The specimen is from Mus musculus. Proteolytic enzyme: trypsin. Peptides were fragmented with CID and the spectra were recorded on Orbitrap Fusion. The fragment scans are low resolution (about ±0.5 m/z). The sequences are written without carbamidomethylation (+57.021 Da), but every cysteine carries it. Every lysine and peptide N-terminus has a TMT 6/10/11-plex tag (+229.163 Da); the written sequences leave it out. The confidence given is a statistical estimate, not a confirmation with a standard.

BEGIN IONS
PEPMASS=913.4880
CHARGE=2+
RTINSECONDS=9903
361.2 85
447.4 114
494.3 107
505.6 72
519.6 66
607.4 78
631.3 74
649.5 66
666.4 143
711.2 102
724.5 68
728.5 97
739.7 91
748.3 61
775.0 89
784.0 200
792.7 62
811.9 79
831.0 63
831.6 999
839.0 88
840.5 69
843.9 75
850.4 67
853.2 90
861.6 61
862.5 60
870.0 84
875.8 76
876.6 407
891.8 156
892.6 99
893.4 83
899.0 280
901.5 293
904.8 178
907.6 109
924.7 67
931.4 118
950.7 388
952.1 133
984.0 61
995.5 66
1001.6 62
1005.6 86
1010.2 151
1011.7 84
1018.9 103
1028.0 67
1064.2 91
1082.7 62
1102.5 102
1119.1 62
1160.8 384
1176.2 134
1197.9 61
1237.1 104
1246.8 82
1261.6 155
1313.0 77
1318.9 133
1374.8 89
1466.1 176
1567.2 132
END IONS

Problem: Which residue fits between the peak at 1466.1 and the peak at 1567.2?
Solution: Subtraction gives 101.1, which matches the residue mass of threonine (T) (101.0).

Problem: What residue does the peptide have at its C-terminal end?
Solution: Q (glutamine).

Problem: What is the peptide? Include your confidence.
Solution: TYLDVEPITGFTLQ
Probability: 0.99
Close rivals: none close

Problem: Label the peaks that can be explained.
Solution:
876.6 → y8
950.7 → b6
1160.8 → b8
904.8 → p-H2O++
1466.1 → b11
1261.6 → b9
666.4 → y6
1318.9 → b10
1567.2 → b12
494.3 → b2
1005.6 → y9
361.2 → y3
607.4 → b3
649.5 → y6-NH3